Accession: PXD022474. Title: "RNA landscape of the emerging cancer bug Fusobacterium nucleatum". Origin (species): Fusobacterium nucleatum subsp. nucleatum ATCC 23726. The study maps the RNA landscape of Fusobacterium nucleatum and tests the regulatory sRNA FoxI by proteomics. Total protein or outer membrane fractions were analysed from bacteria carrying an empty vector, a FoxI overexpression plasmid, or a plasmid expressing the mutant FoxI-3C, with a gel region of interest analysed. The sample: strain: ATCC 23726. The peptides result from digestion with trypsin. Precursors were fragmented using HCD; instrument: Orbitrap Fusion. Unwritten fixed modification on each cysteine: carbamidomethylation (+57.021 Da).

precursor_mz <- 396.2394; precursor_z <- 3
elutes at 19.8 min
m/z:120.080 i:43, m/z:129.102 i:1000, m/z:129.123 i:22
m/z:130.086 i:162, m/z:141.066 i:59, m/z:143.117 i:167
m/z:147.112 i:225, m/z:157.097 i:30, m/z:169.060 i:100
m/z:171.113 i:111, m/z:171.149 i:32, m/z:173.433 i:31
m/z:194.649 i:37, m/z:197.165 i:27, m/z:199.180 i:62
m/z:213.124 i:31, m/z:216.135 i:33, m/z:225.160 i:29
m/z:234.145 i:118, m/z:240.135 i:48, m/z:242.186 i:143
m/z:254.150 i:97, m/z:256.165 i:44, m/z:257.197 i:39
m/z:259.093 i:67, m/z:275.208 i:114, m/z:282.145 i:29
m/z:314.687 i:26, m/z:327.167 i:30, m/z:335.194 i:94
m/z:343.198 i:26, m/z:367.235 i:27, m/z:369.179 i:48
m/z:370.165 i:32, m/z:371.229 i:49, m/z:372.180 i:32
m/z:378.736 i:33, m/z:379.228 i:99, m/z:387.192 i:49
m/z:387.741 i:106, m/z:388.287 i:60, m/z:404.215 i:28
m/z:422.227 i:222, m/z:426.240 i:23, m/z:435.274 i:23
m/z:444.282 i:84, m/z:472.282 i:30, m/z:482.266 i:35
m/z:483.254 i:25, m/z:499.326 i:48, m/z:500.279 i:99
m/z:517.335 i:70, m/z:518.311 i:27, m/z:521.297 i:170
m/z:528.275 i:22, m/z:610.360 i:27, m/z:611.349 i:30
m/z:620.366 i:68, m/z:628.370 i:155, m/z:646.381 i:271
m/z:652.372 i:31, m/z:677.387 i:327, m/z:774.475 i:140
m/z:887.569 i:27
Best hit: EGIIKEELKK 99%
Elemental formula: C53H95N13O17 | Theoretical neutral mass: 1185.6969 Da | Mass error: -0.4 ppm | Explained intensity: 52% | Backbone bonds with an ion: 7 of 9 | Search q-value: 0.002 | Protein match: Phosphate acyltransferase (plsX, Q8RGX8) | Residues: 39-48 | Species: Fusobacterium nucleatum | Precursor neutral mass: 1185.696 Da | Residues the ladder does not order: E1-I3
Ions assigned: 129.102 = y1-H2O, 646.381 = y5, 147.112 = y1, 130.086 = y1-NH3, 628.370 = y5-H2O, 774.475 = y6, 275.208 = y2, 387.741 = y6++, 169.060 = b2-H2O, 379.228 = y6-NH3++, 444.282 = y7++, 517.335 = y4, 388.287 = y3, 371.229 = internal-IKE, 499.326 = y4-H2O, 257.197 = y2-H2O, 194.649 = y3++, 378.736 = y6-H2O++, 652.372 = b6-H2O, 282.145 = b3-H2O, 887.569 = y7, 314.687 = y5-H2O++, 435.274 = y7-H2O++